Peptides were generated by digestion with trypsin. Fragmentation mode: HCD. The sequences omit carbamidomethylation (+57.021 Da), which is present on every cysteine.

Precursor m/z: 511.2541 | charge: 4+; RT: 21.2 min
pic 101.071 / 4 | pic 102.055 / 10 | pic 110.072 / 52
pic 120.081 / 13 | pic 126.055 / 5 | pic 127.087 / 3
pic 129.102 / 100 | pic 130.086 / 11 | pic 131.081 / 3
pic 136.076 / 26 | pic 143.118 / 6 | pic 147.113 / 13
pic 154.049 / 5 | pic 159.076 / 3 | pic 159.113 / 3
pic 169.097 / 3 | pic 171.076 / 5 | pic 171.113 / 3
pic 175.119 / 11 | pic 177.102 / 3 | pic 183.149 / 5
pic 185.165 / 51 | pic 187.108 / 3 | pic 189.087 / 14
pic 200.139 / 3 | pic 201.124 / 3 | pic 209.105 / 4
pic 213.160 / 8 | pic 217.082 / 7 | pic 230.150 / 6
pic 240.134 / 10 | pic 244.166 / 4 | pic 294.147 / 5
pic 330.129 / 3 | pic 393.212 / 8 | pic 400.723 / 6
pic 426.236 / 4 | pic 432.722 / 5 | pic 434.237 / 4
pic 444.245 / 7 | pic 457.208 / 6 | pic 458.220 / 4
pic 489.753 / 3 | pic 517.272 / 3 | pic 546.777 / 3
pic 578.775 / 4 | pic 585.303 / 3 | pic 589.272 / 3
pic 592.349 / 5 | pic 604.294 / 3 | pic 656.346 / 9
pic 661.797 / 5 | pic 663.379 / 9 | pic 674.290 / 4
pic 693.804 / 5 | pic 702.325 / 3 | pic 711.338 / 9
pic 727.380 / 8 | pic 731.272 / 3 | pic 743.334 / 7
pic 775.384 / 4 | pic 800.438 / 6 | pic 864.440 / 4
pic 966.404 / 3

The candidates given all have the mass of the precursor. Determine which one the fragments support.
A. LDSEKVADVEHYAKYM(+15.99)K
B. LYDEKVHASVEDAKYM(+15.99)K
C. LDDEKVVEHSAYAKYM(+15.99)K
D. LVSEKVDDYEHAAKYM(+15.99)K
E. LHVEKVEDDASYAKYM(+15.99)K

D, i.e. LVSEKVDDYEHAAKYM(+15.99)K.

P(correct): 99%
Peaks accounted for: immonium E at 102.055, immonium H at 110.072, y1-18 at 129.102, y1-17 at 130.086, immonium Y at 136.076, y1 at 147.113, a2 at 185.165, b2 at 213.160, y2-64 at 230.150, y2 at 294.147, internal VDD at 330.129, y3-64 at 393.212, y7-64^2 at 400.723, y7^2 at 432.722, internal AAKY at 434.237, internal VSEK at 444.245, y3 at 457.208, y9-64^2 at 546.777, y9^2 at 578.775, y4 at 585.303, y5-64 at 592.349, y5 at 656.346, y6-64 at 663.379, y11^2 at 693.804, y12-64^2 at 711.338, y6 at 727.380, y12^2 at 743.334, y7-64 at 800.438, y7 at 864.440